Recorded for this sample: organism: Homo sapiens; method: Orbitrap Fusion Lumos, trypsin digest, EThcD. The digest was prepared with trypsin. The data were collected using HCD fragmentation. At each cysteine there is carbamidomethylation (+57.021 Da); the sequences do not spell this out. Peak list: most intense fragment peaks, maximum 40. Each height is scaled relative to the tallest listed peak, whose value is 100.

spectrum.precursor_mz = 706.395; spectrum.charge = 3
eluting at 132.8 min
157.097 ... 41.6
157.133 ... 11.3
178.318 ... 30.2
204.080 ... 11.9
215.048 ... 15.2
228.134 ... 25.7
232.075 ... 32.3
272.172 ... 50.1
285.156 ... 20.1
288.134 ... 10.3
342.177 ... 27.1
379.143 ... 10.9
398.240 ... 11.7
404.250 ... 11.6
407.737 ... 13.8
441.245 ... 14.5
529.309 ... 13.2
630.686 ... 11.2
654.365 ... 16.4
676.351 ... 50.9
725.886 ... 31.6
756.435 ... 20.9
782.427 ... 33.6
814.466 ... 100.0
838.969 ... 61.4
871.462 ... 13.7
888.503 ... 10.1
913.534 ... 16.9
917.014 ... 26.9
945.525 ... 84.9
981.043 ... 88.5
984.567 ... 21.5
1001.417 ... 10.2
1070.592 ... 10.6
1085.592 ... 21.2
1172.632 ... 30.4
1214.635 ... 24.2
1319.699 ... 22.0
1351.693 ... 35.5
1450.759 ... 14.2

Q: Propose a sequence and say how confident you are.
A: [Carbamyl]-LAGGVLLVHETLDQVKEPR
Match confidence: 85%

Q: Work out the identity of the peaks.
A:
- y18++, 981.043
- y17++, 945.525
- y14++, 838.969
- y11++, 676.351
- y2+, 272.172
- b1+, 157.097
- y11+, 1351.693
- y13++, 782.427
- y12++, 725.886
- b4+, 342.177
- y16++, 917.014
- b2+, 228.134
- y10+, 1214.635
- y9+, 1085.592
- y6+, 756.435
- b3+, 285.156
- y18+++, 654.365
- b5+, 441.245
- y12+, 1450.759
- y7+, 871.462
- y4+, 529.309
- y17+++, 630.686
- y15++, 888.503